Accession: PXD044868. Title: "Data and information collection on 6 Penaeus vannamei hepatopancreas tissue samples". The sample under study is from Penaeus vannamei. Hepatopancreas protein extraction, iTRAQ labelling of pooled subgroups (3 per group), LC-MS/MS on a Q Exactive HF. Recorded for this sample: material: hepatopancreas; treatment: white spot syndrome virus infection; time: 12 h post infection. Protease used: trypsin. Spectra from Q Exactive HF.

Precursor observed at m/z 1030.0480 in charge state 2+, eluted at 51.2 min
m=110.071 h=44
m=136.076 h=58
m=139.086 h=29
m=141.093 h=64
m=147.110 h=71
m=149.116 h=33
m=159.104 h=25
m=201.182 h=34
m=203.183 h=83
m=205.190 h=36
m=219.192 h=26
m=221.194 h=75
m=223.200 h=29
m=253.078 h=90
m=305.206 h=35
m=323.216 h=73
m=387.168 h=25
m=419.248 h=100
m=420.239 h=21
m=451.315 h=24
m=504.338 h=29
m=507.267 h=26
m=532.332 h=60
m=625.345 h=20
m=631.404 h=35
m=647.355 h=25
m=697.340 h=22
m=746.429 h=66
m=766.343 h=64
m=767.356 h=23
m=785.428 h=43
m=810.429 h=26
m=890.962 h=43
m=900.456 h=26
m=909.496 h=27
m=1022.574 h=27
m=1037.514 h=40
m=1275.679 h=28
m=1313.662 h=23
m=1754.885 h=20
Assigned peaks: 900.456: y8, 1037.514: y9 +H, 625.345: y11²⁺ +VL, 420.239: b1 +[iTRAQ8plex]-D, 647.355: b3 +LN, 810.429: b4 +Y, 909.496: b5 +V, 1022.574: b6 +L, 110.071: imm. H, 136.076: imm. Y
Best candidate: [iTRAQ8plex]-DLNYVLHTSLEGHTR
Est. probability: 0.80
Neutral mass: 2058.081 Da